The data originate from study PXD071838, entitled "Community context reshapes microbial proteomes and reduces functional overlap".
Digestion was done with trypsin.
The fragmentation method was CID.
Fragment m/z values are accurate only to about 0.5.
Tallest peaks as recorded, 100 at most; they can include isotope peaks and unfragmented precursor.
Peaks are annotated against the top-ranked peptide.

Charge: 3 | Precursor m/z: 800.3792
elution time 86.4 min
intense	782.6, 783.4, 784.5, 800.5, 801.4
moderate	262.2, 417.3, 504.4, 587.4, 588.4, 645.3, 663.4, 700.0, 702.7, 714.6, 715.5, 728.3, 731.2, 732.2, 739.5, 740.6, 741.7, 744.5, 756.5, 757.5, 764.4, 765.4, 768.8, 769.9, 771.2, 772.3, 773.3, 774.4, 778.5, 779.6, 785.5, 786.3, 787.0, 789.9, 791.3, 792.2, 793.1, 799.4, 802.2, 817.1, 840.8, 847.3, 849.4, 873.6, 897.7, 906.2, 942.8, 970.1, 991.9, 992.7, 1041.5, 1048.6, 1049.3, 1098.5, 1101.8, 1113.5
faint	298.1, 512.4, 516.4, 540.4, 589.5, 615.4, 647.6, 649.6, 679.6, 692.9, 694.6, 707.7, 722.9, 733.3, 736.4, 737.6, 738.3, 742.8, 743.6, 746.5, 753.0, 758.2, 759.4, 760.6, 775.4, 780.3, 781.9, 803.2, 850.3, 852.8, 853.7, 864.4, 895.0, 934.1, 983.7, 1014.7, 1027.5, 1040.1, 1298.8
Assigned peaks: [(417.3, "y3 +IER"), (516.4, "y4 +V"), (645.3, "y5 +E"), (774.4, "y6 +E"), (873.6, "y7 +V"), (864.4, "b8"), (1027.5, "b9 +Y"), (1098.5, "b10 +A"), (991.9, "b18++"), (1048.6, "b19++ +I"), (775.4, "y6 isotope")]
Candidate sequences:
1. SEQVSSDMYASIDLVEEVIER (0.90)
Calculated mass: 2398.1210 Da | Precursor error: -2.2 ppm | Explained intensity: 11% | Bonds covered: 9 of 20 | Organism: Butyrivibrio fibrisolvens | Observed mass: 2398.116 Da | Order not fixed by the main ion series: S1-M8, S11-L14, E20-R21